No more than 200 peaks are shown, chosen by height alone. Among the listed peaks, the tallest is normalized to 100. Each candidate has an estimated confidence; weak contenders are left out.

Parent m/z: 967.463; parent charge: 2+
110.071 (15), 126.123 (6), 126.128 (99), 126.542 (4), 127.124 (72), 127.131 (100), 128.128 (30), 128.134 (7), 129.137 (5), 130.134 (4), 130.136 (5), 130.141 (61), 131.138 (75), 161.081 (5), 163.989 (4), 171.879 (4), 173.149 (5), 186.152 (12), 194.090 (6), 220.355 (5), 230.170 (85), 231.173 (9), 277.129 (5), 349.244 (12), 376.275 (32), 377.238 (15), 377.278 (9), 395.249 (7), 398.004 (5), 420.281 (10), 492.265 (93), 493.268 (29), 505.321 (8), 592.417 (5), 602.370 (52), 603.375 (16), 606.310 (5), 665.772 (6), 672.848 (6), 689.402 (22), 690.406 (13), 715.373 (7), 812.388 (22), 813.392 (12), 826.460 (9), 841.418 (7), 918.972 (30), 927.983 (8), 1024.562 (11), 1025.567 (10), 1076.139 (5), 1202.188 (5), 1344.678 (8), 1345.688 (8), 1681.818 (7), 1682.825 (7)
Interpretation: [TMT6plex]-FN[Deamidated]GGHS[Phospho]PTHSPEK[TMT6plex] - strong
PTMs: a TMT 6/10/11-plex tag on the N-terminus, deamidation on N2, phosphorylation on S6 and a TMT 6/10/11-plex tag on K13; Share of listed intensity explained: 86%; Bonds covered: 9 of 12; Protein match: CD2-associated protein (CD2AP, Q9Y5K6); Protein positions: 505-517; Order taken from the database: H5-S6, P7-T8
Identified fragments: 376.275 y1, 505.321 y2, 602.370 y3, 689.402 y4, 826.460 y5, 1024.562 y7, 377.238 b1, 492.265 b2, 606.310 b4, 1344.678 y11-98, 672.848 y11-98(2+), 812.388 b6-98, 349.244 a1, 110.071 immonium H, 230.170 cleaved tag, 126.123 reporter, 126.128 reporter, 127.124 reporter, 127.131 reporter, 128.128 reporter, 128.134 reporter, 129.137 reporter, 130.134 reporter, 130.136 reporter, 130.141 reporter, 131.138 reporter, 231.173 cleaved tag M+1, 377.278 y1 M+1, 493.268 b2 M+1, 603.375 y3 M+1, 690.406 y4 M+1, 813.392 b6-98 M+1, 1025.567 y7 M+1, 1345.688 y11-98 M+1

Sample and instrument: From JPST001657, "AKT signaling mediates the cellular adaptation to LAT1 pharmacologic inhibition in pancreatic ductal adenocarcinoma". Species of origin: Homo sapiens. Peptides were generated by digestion with trypsin. Data acquired on Q Exactive.